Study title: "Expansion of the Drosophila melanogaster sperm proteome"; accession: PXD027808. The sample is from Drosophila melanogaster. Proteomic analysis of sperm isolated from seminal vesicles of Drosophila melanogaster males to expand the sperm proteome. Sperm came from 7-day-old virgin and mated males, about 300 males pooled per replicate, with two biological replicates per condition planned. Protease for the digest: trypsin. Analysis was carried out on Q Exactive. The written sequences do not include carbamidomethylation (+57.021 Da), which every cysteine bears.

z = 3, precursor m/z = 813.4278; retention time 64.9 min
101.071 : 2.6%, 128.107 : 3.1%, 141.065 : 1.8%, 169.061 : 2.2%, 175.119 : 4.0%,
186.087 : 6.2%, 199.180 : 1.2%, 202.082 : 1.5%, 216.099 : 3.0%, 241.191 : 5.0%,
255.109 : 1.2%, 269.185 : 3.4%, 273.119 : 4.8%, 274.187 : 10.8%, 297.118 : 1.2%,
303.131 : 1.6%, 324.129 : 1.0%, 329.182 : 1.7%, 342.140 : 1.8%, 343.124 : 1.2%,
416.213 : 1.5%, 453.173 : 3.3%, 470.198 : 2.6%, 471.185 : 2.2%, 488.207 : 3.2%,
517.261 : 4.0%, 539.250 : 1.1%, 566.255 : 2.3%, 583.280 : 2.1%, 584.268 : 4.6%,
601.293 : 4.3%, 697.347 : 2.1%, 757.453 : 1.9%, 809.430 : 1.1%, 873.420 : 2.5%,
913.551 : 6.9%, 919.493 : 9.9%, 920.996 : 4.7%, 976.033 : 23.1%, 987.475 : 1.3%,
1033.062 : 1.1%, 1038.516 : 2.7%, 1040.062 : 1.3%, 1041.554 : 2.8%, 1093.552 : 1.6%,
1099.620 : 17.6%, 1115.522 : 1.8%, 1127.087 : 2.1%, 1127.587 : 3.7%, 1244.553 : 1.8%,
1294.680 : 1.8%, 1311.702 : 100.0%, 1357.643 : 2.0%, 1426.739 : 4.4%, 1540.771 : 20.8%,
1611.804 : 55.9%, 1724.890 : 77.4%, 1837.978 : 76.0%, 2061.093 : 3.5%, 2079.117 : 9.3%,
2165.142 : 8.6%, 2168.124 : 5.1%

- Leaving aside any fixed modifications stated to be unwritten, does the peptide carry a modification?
  No reportable modification.

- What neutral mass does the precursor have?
  2437.262 Da, where the mass equals 3 times (m/z − 1.00728).

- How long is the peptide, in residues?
  Residue count: 23.

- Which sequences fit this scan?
  ANSSQIILANDPDADRLAVAEVR
Confidence: 0.99

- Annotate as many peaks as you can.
  Imm-Q: 101.071
b2-NH3: 169.061
y1: 175.119
b2: 186.087
NS internal: 202.082
SQ internal: 216.099
b3-H2O: 255.109
b3: 273.119
y2: 274.187
SSQ internal: 303.131
SQI internal: 329.182
b4-H2O: 342.140
b4-NH3: 343.124
SSQI internal: 416.213
b5-H2O: 470.198
b5-NH3: 471.185
b5: 488.207
b6-H2O: 583.280
b6-NH3: 584.268
b6: 601.293
b7-NH3: 697.347
y7: 757.453
y8: 913.551
y17²⁺: 919.493
y18²⁺: 976.033
y19²⁺: 1040.062
y10: 1099.620
y21²⁺: 1127.087
y21²⁺+i: 1127.587
y12-NH3: 1294.680
y12: 1311.702
y13: 1426.739
y14: 1540.771
y15: 1611.804
y16: 1724.890
y17: 1837.978
y19-H2O: 2061.093
y19: 2079.117

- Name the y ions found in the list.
  y1, y2, y7, y8, y10, y12, y13, y14, y15, y16, y17, y18, y19 and y21.

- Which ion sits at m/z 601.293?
  The ion b6 gives the peak at m/z 601.293; it corresponds to the first 6 residues (ANSSQI), charge 1+.